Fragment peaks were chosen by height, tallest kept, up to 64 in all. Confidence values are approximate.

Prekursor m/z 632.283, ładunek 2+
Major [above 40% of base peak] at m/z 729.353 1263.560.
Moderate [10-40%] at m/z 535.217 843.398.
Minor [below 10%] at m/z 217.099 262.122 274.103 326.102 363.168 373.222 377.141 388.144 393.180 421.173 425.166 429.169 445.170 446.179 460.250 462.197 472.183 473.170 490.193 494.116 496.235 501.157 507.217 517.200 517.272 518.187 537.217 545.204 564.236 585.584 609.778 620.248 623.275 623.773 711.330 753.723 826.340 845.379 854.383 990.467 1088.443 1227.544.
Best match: TGDFNPDGSPTR (99%)
Mods: none; Chemical formula: C52H78N16O21; Intensity explained: 78%; Bond coverage: 6 of 11; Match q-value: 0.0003; Observed mass: 1262.551 Da; Cleavage: one end was not made by the enzyme
Interpreted peaks:
274.103 → b3
373.222 → y3
393.180 → a4
421.173 → b4
460.250 → y4
517.200 → b5-H2O
517.272 → y5
518.187 → b5-NH3
535.217 → b5
623.275 → p-H2O^2
623.773 → p-NH3^2
729.353 → y7
843.398 → y8
990.467 → y9
1263.560 → p

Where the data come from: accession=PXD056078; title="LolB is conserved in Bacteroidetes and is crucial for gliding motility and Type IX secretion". Origin (species): Flavobacterium johnsoniae. Protein cleavage by trypsin. Instrument used: timsTOF Pro.